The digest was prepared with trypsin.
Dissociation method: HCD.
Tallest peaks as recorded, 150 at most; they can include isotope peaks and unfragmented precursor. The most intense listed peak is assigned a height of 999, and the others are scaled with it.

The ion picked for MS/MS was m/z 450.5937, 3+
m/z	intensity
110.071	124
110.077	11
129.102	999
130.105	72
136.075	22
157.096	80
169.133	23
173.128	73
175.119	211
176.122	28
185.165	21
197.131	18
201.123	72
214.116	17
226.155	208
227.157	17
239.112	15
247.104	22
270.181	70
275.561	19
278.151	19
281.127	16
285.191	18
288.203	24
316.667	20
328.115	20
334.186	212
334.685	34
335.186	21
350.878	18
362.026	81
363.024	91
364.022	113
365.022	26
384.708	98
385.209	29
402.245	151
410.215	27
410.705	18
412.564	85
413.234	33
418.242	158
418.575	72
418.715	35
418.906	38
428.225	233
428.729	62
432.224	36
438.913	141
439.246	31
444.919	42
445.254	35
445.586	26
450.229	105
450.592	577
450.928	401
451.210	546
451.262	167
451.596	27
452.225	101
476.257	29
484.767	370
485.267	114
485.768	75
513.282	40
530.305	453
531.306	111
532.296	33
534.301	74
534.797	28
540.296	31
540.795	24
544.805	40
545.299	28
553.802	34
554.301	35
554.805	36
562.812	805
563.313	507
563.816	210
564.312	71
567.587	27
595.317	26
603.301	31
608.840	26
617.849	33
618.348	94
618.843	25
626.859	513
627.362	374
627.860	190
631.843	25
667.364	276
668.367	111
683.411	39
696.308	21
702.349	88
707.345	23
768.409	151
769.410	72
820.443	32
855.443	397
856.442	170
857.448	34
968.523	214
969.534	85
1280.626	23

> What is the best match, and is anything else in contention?
PKGVLSTHQNIR
Confidence in the match: 99%
Alternatives: -

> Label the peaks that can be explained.
| m/z | ion |
|---|---|
| 175.119 | y1 |
| 288.203 | y2 |
| 402.245 | y3 |
| 530.305 | y4 |
| 667.364 | y5 |
| 334.186 | y5++ |
| 768.409 | y6 |
| 384.708 | y6++ |
| 855.443 | y7 |
| 428.225 | y7++ |
| 968.523 | y8 |
| 484.767 | y8++ |
| 534.301 | y9++ |
| 562.812 | y10++ |
| 626.859 | y11++ |
| 418.242 | y11+++ |
| 226.155 | b2 |
| 683.411 | b7 |
| 513.282 | y4-NH3 |
| 476.257 | y8-NH3++ |
| 553.802 | y10-H2O++ |
| 554.301 | y10-NH3++ |
| 617.849 | y11-H2O++ |
| 618.348 | y11-NH3++ |
| 444.919 | precursor-NH3+++ |
| 450.592 | precursor+++ |
| 129.102 | internal-GV-CO |
| 157.096 | internal-GV |
| 173.128 | internal-LS-CO |
| 201.123 | internal-LS |
| 239.112 | internal-TH |
| 270.181 | internal-GVL |
| 285.191 | internal-KGV |
| 110.071 | immonium H |
| 130.105 | internal-GV-CO isotope |
| 176.122 | y1 isotope |
| 227.157 | b2 isotope |
| 334.685 | y5++ isotope |
| 335.186 | y5++ 2nd isotope |
| 385.209 | y6++ isotope |
| 418.575 | y11+++ isotope |
| 418.906 | y11+++ 2nd isotope |
| 428.729 | y7++ isotope |
| 445.254 | precursor-NH3+++ isotope |
| 445.586 | precursor-NH3+++ 2nd isotope |
| 450.928 | precursor+++ isotope |
| 451.262 | precursor+++ 2nd isotope |
| 451.596 | precursor+++ 3rd isotope |
| 485.267 | y8++ isotope |
| 485.768 | y8++ 2nd isotope |
| 531.306 | y4 isotope |
| 534.797 | y9++ isotope |
| 554.805 | y10-NH3++ isotope |
| 563.313 | y10++ isotope |
| 563.816 | y10++ 2nd isotope |
| 627.362 | y11++ isotope |
| 627.860 | y11++ 2nd isotope |
| 668.367 | y5 isotope |
| 769.410 | y6 isotope |
| 856.442 | y7 isotope |
| 857.448 | y7 2nd isotope |
| 969.534 | y8 isotope |